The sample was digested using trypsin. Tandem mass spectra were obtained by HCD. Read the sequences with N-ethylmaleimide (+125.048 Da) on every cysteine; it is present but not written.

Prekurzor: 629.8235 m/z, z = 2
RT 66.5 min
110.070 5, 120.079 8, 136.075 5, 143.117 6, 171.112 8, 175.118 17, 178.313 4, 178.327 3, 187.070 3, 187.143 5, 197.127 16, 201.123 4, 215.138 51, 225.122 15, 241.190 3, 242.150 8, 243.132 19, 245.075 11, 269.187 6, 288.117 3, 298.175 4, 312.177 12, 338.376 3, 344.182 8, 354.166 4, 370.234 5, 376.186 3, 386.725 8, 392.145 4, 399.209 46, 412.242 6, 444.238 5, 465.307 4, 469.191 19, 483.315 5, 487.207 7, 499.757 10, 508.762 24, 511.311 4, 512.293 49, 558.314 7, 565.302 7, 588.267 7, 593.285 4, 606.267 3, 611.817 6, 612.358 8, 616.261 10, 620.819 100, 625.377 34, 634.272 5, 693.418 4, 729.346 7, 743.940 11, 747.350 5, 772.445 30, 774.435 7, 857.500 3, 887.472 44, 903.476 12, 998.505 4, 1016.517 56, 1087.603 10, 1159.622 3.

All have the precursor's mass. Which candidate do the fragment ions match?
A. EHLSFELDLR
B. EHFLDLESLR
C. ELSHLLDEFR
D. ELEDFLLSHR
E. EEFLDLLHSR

ELEDFLLSHR (D). Matching b and y ions: 2 for A, 2 for B, 5 for C, 16 for D and 7 for E.

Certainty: 99%
What each peak is:
y1: 175.118
y2: 312.177
y3: 399.209
y4: 512.293
y5: 625.377
y6: 772.445
y6++: 386.725
y7: 887.472
y7++: 444.238
y8: 1016.517
y8++: 508.762
y9++: 565.302
b2: 243.132
b4: 487.207
b5: 634.272
b6: 747.350
y8-H2O: 998.505
y8-H2O++: 499.757
b2-H2O: 225.122
b3-H2O: 354.166
b4-H2O: 469.191
b5-H2O: 616.261
b6-H2O: 729.346
a2: 215.138
a3: 344.182
parent-H2O++: 620.819
int. LS: 201.123
int. ED: 245.075
int. DFL: 376.186
int. EDF: 392.145
immonium H: 110.070
immonium F: 120.079